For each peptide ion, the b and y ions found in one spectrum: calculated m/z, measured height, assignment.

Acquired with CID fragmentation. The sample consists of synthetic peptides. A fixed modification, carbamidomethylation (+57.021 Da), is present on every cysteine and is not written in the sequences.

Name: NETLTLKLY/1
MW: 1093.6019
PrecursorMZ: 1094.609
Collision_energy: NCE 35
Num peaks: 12
345.140 11 b3
423.260 76 y3
458.225 17 b4
536.344 37 y4
559.272 44 b5
637.392 141 y5
672.356 125 b6
750.476 24 y6
800.451 76 b7
851.524 57 y7
913.535 999 b8
980.566 7 y8

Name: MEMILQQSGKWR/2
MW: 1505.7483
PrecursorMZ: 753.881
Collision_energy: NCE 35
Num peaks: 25
261.090 284 b2
361.198 152 y2
381.206 5 y6 2+
392.131 381 b3
445.236 15 y7 2+
489.293 63 y3
501.778 129 y8 2+
505.215 174 b4
546.315 222 y4
558.320 183 y9 2+
618.299 90 b5
623.840 655 y10 2+
633.347 473 y5
746.358 16 b6
761.405 360 y6
874.416 48 b7
889.464 838 y7
961.448 37 b8
1002.548 999 y8
1018.470 13 b9
1115.632 180 y9
1146.565 39 b10
1246.672 97 y10
1332.644 72 b11
1375.715 12 y11

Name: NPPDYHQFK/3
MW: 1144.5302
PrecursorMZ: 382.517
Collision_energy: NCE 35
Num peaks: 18
147.113 6 y1
212.103 98 b2
280.153 16 y4 2+
294.181 8 y2
309.156 15 b3
361.685 894 y5 2+
419.198 47 y6 2+
422.240 14 y3
424.183 195 b4
467.725 999 y7 2+
500.220 10 b8 2+
516.251 915 y8 2+
559.299 5 y4
587.246 1 b5
722.362 5 y5
724.305 1 b6
837.389 1 y6
852.363 1 b7

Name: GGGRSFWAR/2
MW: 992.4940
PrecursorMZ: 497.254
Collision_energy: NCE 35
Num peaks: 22
172.072 45 b3
175.119 418 y1
208.106 3 b5 2+
246.156 147 y2
290.156 3 y4 2+
328.173 170 b4
333.672 4 y5 2+
374.680 71 b7 2+
410.198 132 b8 2+
411.722 56 y6 2+
415.205 134 b5
432.235 380 y3
440.233 80 y7 2+
468.744 35 y8 2+
562.273 167 b6
579.304 291 y4
666.336 836 y5
748.353 421 b7
819.390 999 b8
822.437 13 y6
879.458 8 y7
936.480 1 y8

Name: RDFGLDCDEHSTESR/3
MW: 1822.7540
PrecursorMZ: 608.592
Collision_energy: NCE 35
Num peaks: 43
175.119 20 y1
210.106 4 b3 2+
262.151 751 y2
272.135 68 b2
290.140 4 y5 2+
295.158 10 b5 2+
352.672 12 b6 2+
358.670 236 y6 2+
391.194 97 y3
419.204 50 b3
423.191 137 y7 2+
432.687 6 b7 2+
476.225 92 b4
480.704 42 y8 2+
490.201 9 b8 2+
492.241 273 y4
554.722 19 b9 2+
560.720 418 y9 2+
579.273 999 y5
589.309 255 b5
618.233 35 y10 2+
623.251 309 b10 2+
666.767 255 b11 2+
674.775 14 y11 2+
703.286 38 y12 2+
704.336 797 b6
716.332 310 y6
717.291 156 b12 2+
776.820 84 y13 2+
781.812 951 b13 2+
825.328 75 b14 2+
834.334 78 y14 2+
845.375 76 y7
864.367 68 b7
960.402 48 y8
979.394 694 b8
1108.436 340 b9
1120.432 15 y9
1235.459 11 y10
1245.495 16 b10
1332.527 1 b11
1405.565 1 y12
1667.660 1 y14

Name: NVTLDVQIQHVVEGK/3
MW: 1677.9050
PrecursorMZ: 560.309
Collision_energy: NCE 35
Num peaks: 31
167.092 1 y3 2+
204.134 16 y2
214.119 136 b2
266.160 1 y5 2+
315.166 13 b3
333.177 3 y3
334.690 6 y6 2+
398.719 3 y7 2+
428.250 4 b4
432.245 7 y4
455.261 20 y8 2+
519.291 13 y9 2+
531.314 5 y5
543.277 99 b5
568.825 11 y10 2+
574.807 1 b10 2+
626.338 49 y11 2+
642.346 4 b6
668.373 5 y6
673.875 4 b12 2+
682.880 91 y12 2+
733.404 999 y13 2+
766.907 2 b14 2+
770.404 2 b7
782.938 7 y14 2+
796.431 4 y7
883.488 1 b8
909.515 2 y8
1011.547 2 b9
1037.574 1 y9
1136.642 1 y10

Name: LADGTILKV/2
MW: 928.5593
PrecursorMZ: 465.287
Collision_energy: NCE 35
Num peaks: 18
185.128 305 b2
246.181 220 y2
287.202 1 y5 2+
300.155 93 b3
315.713 1 y6 2+
357.177 23 b4
359.265 116 y3
406.747 333 b8 2+
408.745 5 y8 2+
458.225 5 b5
472.349 72 y4
571.309 94 b6
573.397 49 y5
630.419 168 y6
684.393 350 b7
745.445 999 y7
812.488 222 b8
816.483 138 y8

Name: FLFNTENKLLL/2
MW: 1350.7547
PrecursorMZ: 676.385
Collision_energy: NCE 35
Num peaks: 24
245.186 80 y2
261.160 29 b2
358.270 7 y3
365.229 1 y6 2+
408.228 22 b3
472.774 3 y8 2+
486.365 10 y4
497.753 28 b8 2+
522.271 24 b4
546.308 58 y9 2+
554.295 459 b9 2+
600.408 18 y5
610.837 999 b10 2+
623.319 24 b5
729.451 26 y6
752.361 14 b6
830.498 24 y7
866.404 12 b7
944.541 26 y8
994.499 56 b8
1091.609 47 y9
1107.583 453 b9
1204.694 2 y10
1220.667 56 b10

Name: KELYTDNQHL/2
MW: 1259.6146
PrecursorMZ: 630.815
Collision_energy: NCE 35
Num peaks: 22
258.145 93 b2
269.161 225 y2
318.174 4 b5 2+
364.172 4 y6 2+
371.229 128 b3
397.219 21 y3
432.709 7 b7 2+
445.704 15 y7 2+
496.738 15 b8 2+
502.246 4 y8 2+
511.262 377 y4
534.292 326 b4
565.267 999 b9 2+
635.340 18 b5
727.337 445 y6
750.367 408 b6
864.410 53 b7
890.400 411 y7
992.468 318 b8
1003.484 434 y8
1129.527 19 b9
1132.527 333 y9

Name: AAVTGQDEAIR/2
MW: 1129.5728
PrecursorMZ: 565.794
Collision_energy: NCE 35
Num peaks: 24
175.119 69 y1
242.150 172 b3
288.203 88 y2
302.158 2 y5 2+
343.198 253 b4
359.240 108 y3
366.188 8 y6 2+
394.698 3 y7 2+
400.219 68 b5
445.222 292 y8 2+
488.283 82 y4
494.757 999 y9 2+
528.278 93 b6
530.275 60 y10 2+
603.310 202 y5
643.305 61 b7
731.368 204 y6
772.347 60 b8
788.390 823 y7
843.384 61 b9
889.437 987 y8
956.468 177 b10
988.506 81 y9
1059.543 1 y10

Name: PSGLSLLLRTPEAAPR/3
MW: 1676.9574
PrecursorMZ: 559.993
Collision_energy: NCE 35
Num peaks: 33
175.119 1 y1
185.092 40 b2
207.627 1 y4 2+
242.114 49 b3
272.148 9 y5 2+
272.172 9 y2
320.674 33 y6 2+
343.209 12 y3
355.198 60 b4
371.198 4 y7 2+
414.246 87 y4
442.230 28 b5
449.249 111 y8 2+
469.295 68 b9 2+
505.791 183 y9 2+
519.819 60 b10 2+
543.289 24 y5
618.875 220 y11 2+
632.867 44 b12 2+
640.341 103 y6
662.391 692 y12 2+
668.385 37 b13 2+
668.398 37 b7
703.904 8 b14 2+
718.933 123 y13 2+
741.389 44 y7
747.444 973 y14 2+
752.430 3 b15 2+
781.482 76 b8
790.960 999 y15 2+
937.583 2 b9
1010.574 1 y9
1038.631 13 b10